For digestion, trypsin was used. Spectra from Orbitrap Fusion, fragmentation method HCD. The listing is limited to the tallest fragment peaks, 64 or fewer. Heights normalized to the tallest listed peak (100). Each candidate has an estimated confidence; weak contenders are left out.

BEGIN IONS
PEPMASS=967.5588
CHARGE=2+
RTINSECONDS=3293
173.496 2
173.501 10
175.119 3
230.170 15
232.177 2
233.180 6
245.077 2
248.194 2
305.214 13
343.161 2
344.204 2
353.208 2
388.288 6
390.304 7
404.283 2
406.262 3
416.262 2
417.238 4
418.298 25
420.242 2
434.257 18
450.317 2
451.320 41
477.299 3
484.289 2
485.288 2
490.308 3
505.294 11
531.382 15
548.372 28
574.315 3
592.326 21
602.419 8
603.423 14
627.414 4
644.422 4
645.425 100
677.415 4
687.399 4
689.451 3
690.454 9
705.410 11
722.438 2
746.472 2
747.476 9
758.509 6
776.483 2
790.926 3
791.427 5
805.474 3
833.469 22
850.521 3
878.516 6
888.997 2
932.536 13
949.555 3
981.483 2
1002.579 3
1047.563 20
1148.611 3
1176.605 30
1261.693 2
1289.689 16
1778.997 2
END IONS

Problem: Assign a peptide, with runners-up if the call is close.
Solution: [TMTpro]-EASLQVDELPPK[TMTpro] - 99%

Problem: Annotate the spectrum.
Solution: 245.077 [internal DE], 305.214 [cleaved tag], 343.161 [internal QVD], 406.262 [a1], 434.257 [b1], 451.320 [y1], 477.299 [a2], 505.294 [b2], 548.372 [y2], 574.315 [b3-H2O], 592.326 [b3], 627.414 [y3-H2O], 645.425 [y3], 677.415 [a4], 687.399 [b4-H2O], 705.410 [b4], 758.509 [y4], 805.474 [a5], 833.469 [b5], 932.536 [b6], 1002.579 [y6], 1047.563 [b7], 1148.611 [a8], 1176.605 [b8], 1261.693 [a9], 1289.689 [b9]

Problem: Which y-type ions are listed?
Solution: y1, y2, y3, y4 and y6.

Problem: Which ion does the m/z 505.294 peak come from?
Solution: That's b2 at m/z 505.294, in other words the first 2 residues (EA), charge 1+.

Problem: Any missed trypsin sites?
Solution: None.